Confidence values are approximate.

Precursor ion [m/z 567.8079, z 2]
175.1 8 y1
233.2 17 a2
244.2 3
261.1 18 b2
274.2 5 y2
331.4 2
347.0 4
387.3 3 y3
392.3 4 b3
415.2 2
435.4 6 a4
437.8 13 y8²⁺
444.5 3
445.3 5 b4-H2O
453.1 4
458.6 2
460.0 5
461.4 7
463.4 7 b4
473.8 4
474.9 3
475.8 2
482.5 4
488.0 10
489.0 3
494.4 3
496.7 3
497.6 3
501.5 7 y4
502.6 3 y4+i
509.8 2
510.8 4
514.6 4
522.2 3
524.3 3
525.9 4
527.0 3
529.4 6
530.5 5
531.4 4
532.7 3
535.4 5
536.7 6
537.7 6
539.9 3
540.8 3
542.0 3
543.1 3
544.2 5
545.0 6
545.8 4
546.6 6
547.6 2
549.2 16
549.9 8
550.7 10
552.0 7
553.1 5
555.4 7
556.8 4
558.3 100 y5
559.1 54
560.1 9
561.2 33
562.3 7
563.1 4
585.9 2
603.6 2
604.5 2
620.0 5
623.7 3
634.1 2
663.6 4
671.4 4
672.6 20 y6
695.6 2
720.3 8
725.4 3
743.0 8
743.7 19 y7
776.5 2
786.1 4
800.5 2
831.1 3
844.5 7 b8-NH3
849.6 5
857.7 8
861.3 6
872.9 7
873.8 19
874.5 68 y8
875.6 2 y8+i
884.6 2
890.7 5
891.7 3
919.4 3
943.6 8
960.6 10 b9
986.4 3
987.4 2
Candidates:
  FIMANGNLVR | 99%
Formula: C50H83N15O13S
Error: -0.3 ppm
Explained intensity: 42%
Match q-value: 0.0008

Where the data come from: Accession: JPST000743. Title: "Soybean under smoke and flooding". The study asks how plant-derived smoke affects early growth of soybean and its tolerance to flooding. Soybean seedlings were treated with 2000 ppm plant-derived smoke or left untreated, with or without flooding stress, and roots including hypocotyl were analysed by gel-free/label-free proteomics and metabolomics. Conditions of this sample: organism: Glycine max. Protein cleavage by trypsin. The mass spectrometer used for acquisition was LTQ Orbitrap. MS2 resolution: low (0.5 m/z tolerance).